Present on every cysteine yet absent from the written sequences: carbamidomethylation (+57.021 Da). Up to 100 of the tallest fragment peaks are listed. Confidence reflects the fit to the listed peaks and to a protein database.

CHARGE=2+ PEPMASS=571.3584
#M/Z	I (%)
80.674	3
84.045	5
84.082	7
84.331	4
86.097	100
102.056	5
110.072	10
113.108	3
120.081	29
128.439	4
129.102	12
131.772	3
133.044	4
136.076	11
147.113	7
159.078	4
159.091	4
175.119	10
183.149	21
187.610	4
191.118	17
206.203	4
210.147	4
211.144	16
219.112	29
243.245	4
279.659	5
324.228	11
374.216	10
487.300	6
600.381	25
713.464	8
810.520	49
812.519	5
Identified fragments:
86.10 → immonium L/I
810.52 → y7
120.08 → immonium F
219.11 → b2
600.38 → y5
183.15 → internal IP-CO
191.12 → a2
211.14 → internal IP
324.23 → internal IPI
175.12 → y1
374.22 → y3
713.46 → y6
487.30 → y4
84.05 → immonium Q-NH3
Leading candidate: FAIPIILAQR, probability 99%
Modified residues: none
Chemical formula: C55H92N14O12
Theoretical neutral mass: 1140.7019 Da
Error: +0.3 ppm
Share of listed intensity explained: 76%
Bonds covered: 7 of 9
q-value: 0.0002
Protein match: RNA helicase (RRG08_013835, A0AAE0YX67)
Residues the ladder does not order: F1-A2, A8-Q9

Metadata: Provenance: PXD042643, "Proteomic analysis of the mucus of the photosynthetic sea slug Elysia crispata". The material is from Elysia crispata. Recorded for this sample: material: mucus; time: adult. The protein sample was treated with trypsin for digestion. Fragmentation by HCD; spectra measured on Q Exactive.